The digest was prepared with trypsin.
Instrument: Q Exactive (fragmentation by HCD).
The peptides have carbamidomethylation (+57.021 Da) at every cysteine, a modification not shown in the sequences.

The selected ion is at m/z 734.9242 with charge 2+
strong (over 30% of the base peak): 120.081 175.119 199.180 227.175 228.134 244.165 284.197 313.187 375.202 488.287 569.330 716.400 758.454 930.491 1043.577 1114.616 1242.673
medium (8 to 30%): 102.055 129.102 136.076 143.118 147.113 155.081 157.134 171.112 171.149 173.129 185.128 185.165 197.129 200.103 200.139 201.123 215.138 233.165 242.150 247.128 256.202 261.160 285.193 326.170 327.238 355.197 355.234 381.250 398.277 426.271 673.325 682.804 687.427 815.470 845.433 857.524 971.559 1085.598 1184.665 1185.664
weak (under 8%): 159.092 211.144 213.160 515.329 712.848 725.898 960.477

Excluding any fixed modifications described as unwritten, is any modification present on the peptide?
No, there is none to report.

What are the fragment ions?
| m/z | ion |
|---|---|
| 199.180 | a2 |
| 930.491 | y8 |
| 569.330 | y5 |
| 1242.673 | y12 |
| 284.197 | b3 |
| 120.081 | immonium F |
| 313.187 | int. LGAA |
| 227.175 | b2 |
| 244.165 | y2 |
| 1043.577 | y9 |
| 716.400 | y6 |
| 1114.616 | y10 |
| 426.271 | b5 |
| 143.118 | int. LG-CO |
| 129.102 | y1-H2O |
| 242.150 | int. LGA |
| 256.202 | a3 |
| 398.277 | a5 |
| 815.470 | y7 |
| 200.103 | int. GAA |
| 157.134 | int. AI-CO |
| 326.170 | int. PVE |
| 185.128 | int. AI |
| 327.238 | a4 |
| 355.234 | b4 |
| 355.197 | y3-H2O |
| 171.112 | int. LG |
| 197.129 | int. PV |
| 147.113 | y1 |
| 102.055 | immonium E |

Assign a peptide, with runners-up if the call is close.
LLGAAIDVFPVEPK (confidence 99%)

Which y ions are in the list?
y1, y2, y5, y6, y7, y8, y9, y10 and y12.

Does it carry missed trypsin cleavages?
None.

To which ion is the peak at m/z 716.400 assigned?
The peak at m/z 716.400 comes from y6, that is, the last 6 residues (FPVEPK), charge 1+.

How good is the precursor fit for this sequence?
The m/z should be 734.9241 in theory, so the error is +0.1 ppm.